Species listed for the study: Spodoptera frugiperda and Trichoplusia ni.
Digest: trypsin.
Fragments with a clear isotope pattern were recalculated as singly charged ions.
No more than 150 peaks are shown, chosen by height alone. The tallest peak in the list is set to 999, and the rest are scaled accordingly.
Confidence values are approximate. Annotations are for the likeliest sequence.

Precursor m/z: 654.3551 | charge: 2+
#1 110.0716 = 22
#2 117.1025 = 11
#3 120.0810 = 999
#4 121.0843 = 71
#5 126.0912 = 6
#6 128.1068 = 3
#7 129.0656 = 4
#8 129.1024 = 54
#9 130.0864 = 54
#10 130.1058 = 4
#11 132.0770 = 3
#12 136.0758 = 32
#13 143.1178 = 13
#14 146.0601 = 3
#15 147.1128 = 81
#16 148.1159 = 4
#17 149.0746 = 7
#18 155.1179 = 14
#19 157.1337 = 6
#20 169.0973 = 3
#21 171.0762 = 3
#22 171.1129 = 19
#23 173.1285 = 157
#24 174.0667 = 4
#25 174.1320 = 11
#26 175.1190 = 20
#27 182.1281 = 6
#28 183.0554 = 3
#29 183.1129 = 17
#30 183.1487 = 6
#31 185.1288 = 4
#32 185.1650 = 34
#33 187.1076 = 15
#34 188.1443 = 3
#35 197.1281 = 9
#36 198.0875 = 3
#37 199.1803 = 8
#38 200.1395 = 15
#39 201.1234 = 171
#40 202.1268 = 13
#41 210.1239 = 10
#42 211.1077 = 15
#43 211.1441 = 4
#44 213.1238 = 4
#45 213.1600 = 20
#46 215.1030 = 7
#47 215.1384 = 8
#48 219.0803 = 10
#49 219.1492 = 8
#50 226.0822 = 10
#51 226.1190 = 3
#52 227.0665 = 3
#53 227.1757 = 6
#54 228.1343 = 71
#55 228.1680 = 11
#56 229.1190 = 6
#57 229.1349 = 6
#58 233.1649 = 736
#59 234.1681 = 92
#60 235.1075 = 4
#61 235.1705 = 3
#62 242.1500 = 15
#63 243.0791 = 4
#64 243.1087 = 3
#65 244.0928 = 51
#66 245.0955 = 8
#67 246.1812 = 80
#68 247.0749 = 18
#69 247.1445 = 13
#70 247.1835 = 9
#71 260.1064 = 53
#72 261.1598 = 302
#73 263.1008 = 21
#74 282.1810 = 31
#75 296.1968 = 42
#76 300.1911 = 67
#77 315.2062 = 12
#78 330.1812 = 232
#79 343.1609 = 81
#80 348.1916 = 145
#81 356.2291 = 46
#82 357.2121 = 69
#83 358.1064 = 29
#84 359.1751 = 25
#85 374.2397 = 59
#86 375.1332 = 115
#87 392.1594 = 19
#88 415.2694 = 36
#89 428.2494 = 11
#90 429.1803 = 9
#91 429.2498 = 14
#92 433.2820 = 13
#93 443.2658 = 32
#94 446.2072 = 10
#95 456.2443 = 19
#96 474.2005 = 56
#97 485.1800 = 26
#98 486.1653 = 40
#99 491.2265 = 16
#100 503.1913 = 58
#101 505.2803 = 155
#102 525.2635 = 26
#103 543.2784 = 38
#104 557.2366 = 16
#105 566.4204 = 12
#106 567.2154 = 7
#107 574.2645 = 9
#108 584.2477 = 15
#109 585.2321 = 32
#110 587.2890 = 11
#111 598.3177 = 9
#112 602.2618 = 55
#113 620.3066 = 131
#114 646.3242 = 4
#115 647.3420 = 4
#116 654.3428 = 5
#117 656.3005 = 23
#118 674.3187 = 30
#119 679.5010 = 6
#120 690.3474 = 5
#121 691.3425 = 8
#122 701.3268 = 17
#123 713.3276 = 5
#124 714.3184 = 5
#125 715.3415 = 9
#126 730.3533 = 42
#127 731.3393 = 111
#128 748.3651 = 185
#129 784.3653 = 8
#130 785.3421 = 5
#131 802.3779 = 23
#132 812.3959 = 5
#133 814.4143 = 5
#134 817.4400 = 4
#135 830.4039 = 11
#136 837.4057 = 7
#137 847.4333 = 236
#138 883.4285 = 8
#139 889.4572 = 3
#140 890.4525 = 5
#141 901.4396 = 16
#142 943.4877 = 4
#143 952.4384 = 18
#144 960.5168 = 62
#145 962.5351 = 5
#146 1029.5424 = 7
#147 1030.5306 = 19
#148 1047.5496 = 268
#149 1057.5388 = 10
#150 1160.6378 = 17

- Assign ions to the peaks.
  120.0810 = F immonium; 121.0843 = F immonium isotope; 129.1024 = y1-H2O; 130.0864 = y1-NH3; 130.1058 = y1-H2O isotope; 147.1128 = y1; 148.1159 = y1 isotope; 173.1285 = int(LS-CO); 174.1320 = int(LS-CO) isotope; 183.1129 = int(LS-H2O); 185.1650 = int(LV-CO); 200.1395 = int(VQ-CO); 201.1234 = int(LS); 202.1268 = int(LS) isotope; 213.1600 = int(LV); 219.0803 = int(DM-CO); 228.1343 = int(VQ); 229.1349 = int(VQ) isotope; 233.1649 = a2; 234.1681 = a2 isotope; 235.1705 = a2 2nd isotope; 244.0928 = int(QD); 245.0955 = int(QD) isotope; 246.1812 = y2; 247.0749 = int(DM); 247.1835 = y2 isotope; 260.1064 = int(MQ); 261.1598 = b2; 282.1810 = int(SLV-H2O); 300.1911 = int(SLV); 330.1812 = b3-H2O; 343.1609 = int(VQD); 348.1916 = b3; 356.2291 = y3-H2O; 357.2121 = y3-NH3; 359.1751 = int(MQV); 374.2397 = y3; 375.1332 = int(QDM); 428.2494 = int(SLVQ); 443.2658 = b4-H2O; 456.2443 = int(LVQD); 474.2005 = int(VQDM); 503.1913 = int(QDMQ); 505.2803 = y4; 620.3066 = y5; 730.3533 = y6-H2O; 731.3393 = y6-NH3; 748.3651 = y6; 830.4039 = y7-NH3; 847.4333 = y7; 943.4877 = y8-NH3; 960.5168 = y8; 1029.5424 = y9-H2O; 1030.5306 = y9-NH3; 1047.5496 = y9; 1160.6378 = y10

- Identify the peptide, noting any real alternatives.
  FLSLVQDMQVK
Estimated confidence: 99%
Also possible: none

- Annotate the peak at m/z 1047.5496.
  The peak at m/z 1047.5496 is y9: the last 9 residues (SLVQDMQVK), charge 1+.